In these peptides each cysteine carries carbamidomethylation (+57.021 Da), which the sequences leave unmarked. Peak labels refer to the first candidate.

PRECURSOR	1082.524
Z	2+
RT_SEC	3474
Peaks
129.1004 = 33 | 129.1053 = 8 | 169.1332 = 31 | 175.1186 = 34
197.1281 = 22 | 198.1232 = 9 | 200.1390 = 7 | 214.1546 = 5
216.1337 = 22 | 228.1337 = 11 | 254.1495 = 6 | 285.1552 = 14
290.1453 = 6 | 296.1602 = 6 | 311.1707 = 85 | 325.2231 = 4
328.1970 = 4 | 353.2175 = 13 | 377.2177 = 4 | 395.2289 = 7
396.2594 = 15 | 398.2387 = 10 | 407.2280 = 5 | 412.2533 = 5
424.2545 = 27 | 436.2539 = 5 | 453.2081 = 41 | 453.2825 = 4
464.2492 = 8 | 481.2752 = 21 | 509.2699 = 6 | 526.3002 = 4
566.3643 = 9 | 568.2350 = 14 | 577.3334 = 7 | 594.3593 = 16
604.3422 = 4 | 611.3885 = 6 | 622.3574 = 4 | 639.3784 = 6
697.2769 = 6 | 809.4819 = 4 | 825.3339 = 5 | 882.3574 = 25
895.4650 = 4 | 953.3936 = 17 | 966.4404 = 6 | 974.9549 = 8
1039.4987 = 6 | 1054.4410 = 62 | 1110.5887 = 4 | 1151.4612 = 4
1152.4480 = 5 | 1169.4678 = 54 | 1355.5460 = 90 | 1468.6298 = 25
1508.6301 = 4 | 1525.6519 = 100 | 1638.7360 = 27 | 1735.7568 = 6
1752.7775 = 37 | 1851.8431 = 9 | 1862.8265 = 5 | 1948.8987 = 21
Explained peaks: {"175.12": "y_1+ +R", "290.15": "y_2+ +D", "453.21": "y_3+ +Y", "568.24": "y_4+ +D", "697.28": "y_5+ +E", "825.33": "y_6+ +Q", "882.36": "y_7+ +G", "953.39": "y_8+ +A", "1054.44": "y_9+ +T", "1169.47": "y_10+ +D", "1355.55": "y_11+ +W", "1468.63": "y_12+ +L", "1525.65": "y_13+ +G", "1638.74": "y_14+ +L", "1752.78": "y_15+ +N", "1851.84": "y_16+ +V", "1948.90": "y_17+ +P", "974.95": "y_17++", "216.13": "b_2+ +SK", "412.25": "b_4+ +PV", "526.30": "b_5+ +N", "639.38": "b_6+ +L", "809.48": "b_8+ +GL", "1110.59": "b_10+ +WD", "1151.46": "y_10-H2O+", "1152.45": "y_10-NH3+", "1508.63": "y_13-NH3+", "1735.76": "y_15-NH3+", "966.44": "y_17-NH3++", "198.12": "b_2-H2O+", "296.16": "b_3-NH3+", "395.23": "b_4-NH3+", "509.27": "b_5-NH3+", "622.36": "b_6-NH3+", "611.39": "a_6+", "169.13": "int PV-CO", "197.13": "int PV", "200.14": "int NL-CO", "228.13": "int NL", "285.16": "int NLG", "311.17": "int PVN", "325.22": "int KPV", "398.24": "int NLGL", "424.25": "int PVNL", "481.28": "int PVNLG", "594.36": "int PVNLGL"}
Proposed sequence: SKPVNLGLWDTAGQEDYDR - confident
Share of listed intensity explained: 86% | Protein: Ras-related C3 botulinum toxin substrate 2 (RAC2, P15153) | Taxon: Homo sapiens | Neutral mass: 2163.033 Da

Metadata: The sample material stems from Homo sapiens. Recorded for this sample: clinical group: histologically normal; time: adult; material: CD8+ T cells; extract: basic reversed-phase peptide fractionation; method: basic reversed-phase fractionation, LTQ Orbitrap Elite; fraction: 16. How were the ions fragmented? By HCD.